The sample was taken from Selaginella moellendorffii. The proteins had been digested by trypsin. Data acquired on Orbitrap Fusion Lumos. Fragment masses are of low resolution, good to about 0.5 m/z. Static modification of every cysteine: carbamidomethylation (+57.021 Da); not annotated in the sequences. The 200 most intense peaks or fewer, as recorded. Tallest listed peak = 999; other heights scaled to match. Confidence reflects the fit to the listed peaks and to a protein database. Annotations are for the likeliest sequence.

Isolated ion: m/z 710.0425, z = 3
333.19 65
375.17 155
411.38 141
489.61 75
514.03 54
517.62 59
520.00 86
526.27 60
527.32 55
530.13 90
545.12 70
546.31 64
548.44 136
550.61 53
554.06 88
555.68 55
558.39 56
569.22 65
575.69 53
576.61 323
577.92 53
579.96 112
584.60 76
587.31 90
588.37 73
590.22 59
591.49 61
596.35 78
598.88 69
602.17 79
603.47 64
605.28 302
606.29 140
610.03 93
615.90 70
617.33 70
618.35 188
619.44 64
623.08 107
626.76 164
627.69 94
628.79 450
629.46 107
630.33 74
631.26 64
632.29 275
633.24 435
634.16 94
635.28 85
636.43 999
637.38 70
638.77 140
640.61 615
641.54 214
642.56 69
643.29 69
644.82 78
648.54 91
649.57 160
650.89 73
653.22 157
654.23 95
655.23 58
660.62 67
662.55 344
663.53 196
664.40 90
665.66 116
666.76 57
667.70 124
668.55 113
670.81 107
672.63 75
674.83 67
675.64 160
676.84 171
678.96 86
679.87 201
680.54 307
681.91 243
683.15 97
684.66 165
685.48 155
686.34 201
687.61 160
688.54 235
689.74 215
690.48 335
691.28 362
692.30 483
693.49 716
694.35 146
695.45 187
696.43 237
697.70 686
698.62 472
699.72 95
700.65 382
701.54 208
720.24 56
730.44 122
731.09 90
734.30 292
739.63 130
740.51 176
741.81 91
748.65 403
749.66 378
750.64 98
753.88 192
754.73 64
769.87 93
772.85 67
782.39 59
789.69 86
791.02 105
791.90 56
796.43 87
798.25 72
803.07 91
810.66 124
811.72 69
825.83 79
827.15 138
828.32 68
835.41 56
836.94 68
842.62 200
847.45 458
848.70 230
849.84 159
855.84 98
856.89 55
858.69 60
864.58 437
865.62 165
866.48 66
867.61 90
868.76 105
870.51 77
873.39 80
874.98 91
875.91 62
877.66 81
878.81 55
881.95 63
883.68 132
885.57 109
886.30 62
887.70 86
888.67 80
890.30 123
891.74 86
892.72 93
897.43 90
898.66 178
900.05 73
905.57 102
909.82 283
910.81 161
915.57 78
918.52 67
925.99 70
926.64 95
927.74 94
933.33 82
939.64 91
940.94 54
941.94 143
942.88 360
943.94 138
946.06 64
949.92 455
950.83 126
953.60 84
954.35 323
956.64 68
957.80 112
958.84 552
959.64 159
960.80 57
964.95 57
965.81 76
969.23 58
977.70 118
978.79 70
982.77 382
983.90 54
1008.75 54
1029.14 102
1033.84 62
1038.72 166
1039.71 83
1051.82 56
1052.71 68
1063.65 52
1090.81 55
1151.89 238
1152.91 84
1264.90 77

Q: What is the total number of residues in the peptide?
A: It has 21 residues.

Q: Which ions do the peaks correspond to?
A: 548.44 -> y5, 605.28 -> y6 +G, 662.55 -> y7 +G, 864.58 -> y9 +DS, 977.70 -> y10 +I, 1090.81 -> y11 +L, 958.84 -> y19++, 640.61 -> b6, 739.63 -> b7 +V, 810.66 -> b8 +A, 909.82 -> b9 +V, 1038.72 -> b10 +E, 520.00 -> b10++, 1151.89 -> b11 +L, 576.61 -> b11++, 1264.90 -> b12 +I, 633.24 -> b12++, 690.48 -> b13++ +D, 734.30 -> b14++ +S, 898.66 -> b18++, 982.77 -> b20-H2O++, 606.29 -> y6 13C, 641.54 -> b6 13C, 663.53 -> y7 13C, 811.72 -> b8 13C, 865.62 -> y9 13C, 910.81 -> b9 13C, 978.79 -> y10 13C, 1039.71 -> b10 13C, 1152.91 -> b11 13C

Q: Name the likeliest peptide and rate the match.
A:
#1 IVSPNEVAVELIDSGGSQSVK: confident

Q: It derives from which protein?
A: Dihydrolipoyl dehydrogenase (SELMODRAFT_445122, D8SFW3), residues 159 to 179.